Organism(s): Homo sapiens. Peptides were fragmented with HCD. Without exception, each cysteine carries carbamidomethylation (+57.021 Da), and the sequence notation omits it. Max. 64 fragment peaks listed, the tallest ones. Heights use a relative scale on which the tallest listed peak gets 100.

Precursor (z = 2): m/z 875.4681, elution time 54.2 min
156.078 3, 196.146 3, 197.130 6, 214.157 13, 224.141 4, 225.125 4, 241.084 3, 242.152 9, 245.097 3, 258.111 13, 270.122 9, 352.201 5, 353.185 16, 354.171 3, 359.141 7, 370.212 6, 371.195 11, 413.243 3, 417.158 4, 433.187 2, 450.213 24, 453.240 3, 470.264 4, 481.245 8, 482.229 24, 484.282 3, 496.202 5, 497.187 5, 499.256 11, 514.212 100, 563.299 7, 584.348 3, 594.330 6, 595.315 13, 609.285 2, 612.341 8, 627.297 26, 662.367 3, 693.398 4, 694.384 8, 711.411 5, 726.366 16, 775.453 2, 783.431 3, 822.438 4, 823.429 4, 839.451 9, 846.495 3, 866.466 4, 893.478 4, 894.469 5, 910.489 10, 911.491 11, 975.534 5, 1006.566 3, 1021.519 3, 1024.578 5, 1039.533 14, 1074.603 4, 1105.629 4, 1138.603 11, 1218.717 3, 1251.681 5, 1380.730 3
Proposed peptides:
* QIQELVEAIVLPM(ox)NH (0.99)
Modifications: oxidation on M13; Theoretical neutral mass: 1748.9131 Da; Error: +4.9 ppm; Explained intensity: 95%; Source protein: 26S proteasome regulatory subunit 6A (PSMC3, P17980); Species: Homo sapiens; Order not fixed by the main ion series: Q1-I2
Identified fragments: {"156.08": "y1", "214.16": "a2", "224.14": "b2-H2O", "225.13": "b2-NH3", "242.15": "b2", "245.10": "internal PM(ox)", "258.11": "internal QE", "270.12": "y2", "352.20": "b3-H2O", "353.19": "b3-NH3", "359.14": "internal PM(ox)N", "370.21": "b3", "371.20": "internal IQE", "413.24": "internal LVEA", "417.16": "y3", "450.21": "y4-CH4SO", "470.26": "internal QELV", "481.25": "b4-H2O", "482.23": "b4-NH3", "484.28": "internal IQEL", "496.20": "y4-H2O", "497.19": "y4-NH3", "499.26": "b4", "514.21": "y4", "563.30": "y5-CH4SO", "584.35": "a5", "594.33": "b5-H2O", "595.32": "b5-NH3", "612.34": "b5", "627.30": "y5", "662.37": "y6-CH4SO", "693.40": "b6-H2O", "694.38": "b6-NH3", "711.41": "b6", "726.37": "y6", "775.45": "y7-CH4SO", "822.44": "b7-H2O", "823.43": "b7-NH3", "839.45": "y7", "846.50": "y8-CH4SO", "866.47": "parent-H2O++", "893.48": "b8-H2O", "894.47": "b8-NH3", "910.49": "y8", "911.49": "b8", "975.53": "y9-CH4SO", "1006.57": "b9-H2O", "1021.52": "y9-H2O", "1024.58": "b9", "1039.53": "y9", "1074.60": "y10-CH4SO", "1105.63": "b10-H2O", "1138.60": "y10", "1218.72": "b11-H2O", "1251.68": "y11", "1380.73": "y12"}